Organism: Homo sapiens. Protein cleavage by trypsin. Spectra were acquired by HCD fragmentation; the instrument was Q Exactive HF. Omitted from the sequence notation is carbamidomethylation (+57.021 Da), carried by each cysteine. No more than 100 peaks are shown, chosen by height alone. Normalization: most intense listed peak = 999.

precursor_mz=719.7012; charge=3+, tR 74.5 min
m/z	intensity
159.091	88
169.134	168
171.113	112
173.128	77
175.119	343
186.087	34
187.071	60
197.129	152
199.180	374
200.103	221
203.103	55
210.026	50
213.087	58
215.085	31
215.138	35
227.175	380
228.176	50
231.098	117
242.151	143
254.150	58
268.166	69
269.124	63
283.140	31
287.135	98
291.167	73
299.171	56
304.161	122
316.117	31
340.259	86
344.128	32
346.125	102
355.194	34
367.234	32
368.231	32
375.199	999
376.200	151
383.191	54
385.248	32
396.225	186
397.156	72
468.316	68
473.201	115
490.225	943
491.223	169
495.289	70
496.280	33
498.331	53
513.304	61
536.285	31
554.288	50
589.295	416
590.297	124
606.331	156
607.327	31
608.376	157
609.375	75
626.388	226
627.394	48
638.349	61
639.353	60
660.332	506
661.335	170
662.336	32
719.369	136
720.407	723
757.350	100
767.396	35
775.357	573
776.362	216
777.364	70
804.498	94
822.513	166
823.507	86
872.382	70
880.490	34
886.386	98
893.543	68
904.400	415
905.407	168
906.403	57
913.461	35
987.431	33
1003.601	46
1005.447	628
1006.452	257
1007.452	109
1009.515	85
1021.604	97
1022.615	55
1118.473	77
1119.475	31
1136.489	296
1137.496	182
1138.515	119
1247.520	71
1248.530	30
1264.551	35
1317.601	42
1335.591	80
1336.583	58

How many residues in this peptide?
It contains 20 residues.

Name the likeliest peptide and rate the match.
ILLQGTPVAQMTEDAVDAER
Confidence: firm

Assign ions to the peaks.
175.12: y(1); 304.16: y(2); 375.20: y(3); 490.23: y(4); 589.30: y(5); 660.33: y(6); 775.36: y(7); 904.40: y(8); 1005.45: y(9); 1136.49: y(10); 1264.55: y(11); 1335.59: y(12); 227.18: b(2); 340.26: b(3); 468.32: b(4); 626.39: b(6); 822.51: b(8); 893.54: b(9); 1021.60: b(10); 287.14: y(2)-NH3; 473.20: y(4)-NH3; 757.35: y(7)-H2O; 886.39: y(8)-H2O; 987.43: y(9)-H2O; 1118.47: y(10)-H2O; 1247.52: y(11)-NH3; 608.38: b(6)-H2O; 804.50: b(8)-H2O; 1003.60: b(10)-H2O; 199.18: a(2); 169.13: int(PV-CO); 171.11: int(VA); 186.09: int(QG); 187.07: int(DA); 197.13: int(PV); 200.10: int(AQ); 203.10: int(TE-CO); 213.09: int(TE-H2O); 231.10: int(TE); 242.15: int(LQ); 268.17: int(PVA); 299.17: int(LQG); 316.12: int(EDA); 346.13: int(TED); 396.23: int(PVAQ); 228.18: b(2) isotope; 376.20: y(3) isotope; 590.30: y(5) isotope; 609.38: b(6)-H2O isotope; 627.39: b(6) isotope; 661.34: y(6) isotope; 662.34: y(6) 2nd isotope; 776.36: y(7) isotope; 777.36: y(7) 2nd isotope; 905.41: y(8) isotope; 906.40: y(8) 2nd isotope; 1006.45: y(9) isotope; 1007.45: y(9) 2nd isotope; 1022.62: b(10) isotope; 1119.48: y(10)-H2O isotope; 1137.50: y(10) isotope; 1248.53: y(11)-NH3 isotope; 1336.58: y(12) isotope

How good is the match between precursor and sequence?
The calculated value is m/z 719.7001, and the resulting error is +1.6 ppm.

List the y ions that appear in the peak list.
y1, y2, y3, y4, y5, y6, y7, y8, y9, y10, y11 and y12.

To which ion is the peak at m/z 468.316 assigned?
mz=468.316; ion=b(4); description=the first 4 residues (ILLQ), charge 1+